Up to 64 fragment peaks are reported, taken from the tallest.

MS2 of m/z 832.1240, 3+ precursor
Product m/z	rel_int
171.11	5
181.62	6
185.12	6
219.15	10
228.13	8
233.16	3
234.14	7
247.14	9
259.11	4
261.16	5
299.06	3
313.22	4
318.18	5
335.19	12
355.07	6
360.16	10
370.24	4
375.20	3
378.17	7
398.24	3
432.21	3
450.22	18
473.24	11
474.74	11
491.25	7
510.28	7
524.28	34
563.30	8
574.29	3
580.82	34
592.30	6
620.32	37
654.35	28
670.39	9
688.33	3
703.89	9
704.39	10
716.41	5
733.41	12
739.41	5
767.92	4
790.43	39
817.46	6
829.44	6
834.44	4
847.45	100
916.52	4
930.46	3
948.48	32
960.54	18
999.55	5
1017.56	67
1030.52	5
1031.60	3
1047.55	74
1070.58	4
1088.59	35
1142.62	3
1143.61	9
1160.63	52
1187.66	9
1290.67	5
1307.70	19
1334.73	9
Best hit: [+42.0106]-SFTLTNKNVIFVAGLGGIGLDTSK
Conf.: high
Formula: C113H184N28O35 | Theoretical neutral mass: 2493.3479 Da | Error: +0.9 ppm | Share of listed intensity explained: 93% | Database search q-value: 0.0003 | Measured neutral mass: 2493.350 Da
Assignments: 171.11 -> internal VA, 219.15 -> internal FV-CO, 228.13 -> internal VAG, 233.16 -> internal IF-CO, 234.14 -> y2, 247.14 -> internal FV, 259.11 -> b2-H2O, 261.16 -> internal IF, 318.18 -> internal FVA, 335.19 -> y3, 360.16 -> b3-H2O, 375.20 -> internal FVAG, 378.17 -> b3, 432.21 -> y4-H2O, 450.22 -> y4, 473.24 -> b4-H2O, 474.74 -> b8²⁺, 491.25 -> b4, 524.28 -> b9²⁺, 563.30 -> y5, 574.29 -> b5-H2O, 580.82 -> b10²⁺, 592.30 -> b5, 620.32 -> y6, 654.35 -> b11²⁺, 688.33 -> b6-H2O, 703.89 -> b12²⁺, 704.39 -> b12²⁺ 13C, 733.41 -> y7, 739.41 -> b13²⁺, 767.92 -> b14²⁺, 790.43 -> y8, 829.44 -> y9-H2O, 834.44 -> b7, 847.45 -> y9, 930.46 -> b8-H2O, 948.48 -> b8, 960.54 -> y10, 999.55 -> y11-H2O, 1017.56 -> y11, 1030.52 -> b9-NH3, 1047.55 -> b9, 1070.58 -> y12-H2O, 1088.59 -> y12, 1142.62 -> b10-H2O, 1143.61 -> b10-NH3, 1160.63 -> b10, 1187.66 -> y13, 1290.67 -> b11-NH3, 1307.70 -> b11, 1334.73 -> y14

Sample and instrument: The sample was obtained from Drosophila melanogaster. The sample: material: ovary; extract: streptavidin-enriched biotinylated peptides. Proteins were proteolysed with trypsin. Run on Orbitrap Eclipse, fragmented with HCD.